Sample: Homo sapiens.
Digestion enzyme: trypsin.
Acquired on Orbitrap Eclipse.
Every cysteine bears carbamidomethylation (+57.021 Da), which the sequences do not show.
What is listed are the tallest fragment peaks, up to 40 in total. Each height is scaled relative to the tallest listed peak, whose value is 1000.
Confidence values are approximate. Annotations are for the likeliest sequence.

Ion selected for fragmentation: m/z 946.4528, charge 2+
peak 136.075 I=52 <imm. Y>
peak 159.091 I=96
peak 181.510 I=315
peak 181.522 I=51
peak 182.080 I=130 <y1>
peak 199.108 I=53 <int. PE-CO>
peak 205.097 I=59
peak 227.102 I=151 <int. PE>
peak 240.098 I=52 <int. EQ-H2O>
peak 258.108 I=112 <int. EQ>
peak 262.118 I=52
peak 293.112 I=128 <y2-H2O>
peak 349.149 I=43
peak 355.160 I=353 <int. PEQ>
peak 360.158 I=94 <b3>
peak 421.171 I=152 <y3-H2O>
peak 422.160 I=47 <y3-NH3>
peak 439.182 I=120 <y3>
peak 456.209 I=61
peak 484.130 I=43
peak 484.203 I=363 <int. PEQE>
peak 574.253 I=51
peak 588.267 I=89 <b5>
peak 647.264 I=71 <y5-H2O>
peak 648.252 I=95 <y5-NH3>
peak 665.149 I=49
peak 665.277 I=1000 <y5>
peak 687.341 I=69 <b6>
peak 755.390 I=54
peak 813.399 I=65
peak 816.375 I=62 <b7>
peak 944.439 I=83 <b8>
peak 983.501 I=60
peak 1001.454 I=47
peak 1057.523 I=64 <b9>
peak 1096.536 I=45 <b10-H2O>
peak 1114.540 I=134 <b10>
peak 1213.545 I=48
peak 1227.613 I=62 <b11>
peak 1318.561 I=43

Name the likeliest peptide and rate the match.
LMDLDVEQLGIPEQEY (confidence 0.99)

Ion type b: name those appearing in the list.
b3, b5, b6, b7, b8, b9, b10 and b11.

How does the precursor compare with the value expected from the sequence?
Theory gives m/z 946.4533; the error is then -0.6 ppm.

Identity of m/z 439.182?
That's y3 at m/z 439.182, in other words the last 3 residues (QEY), charge 1+.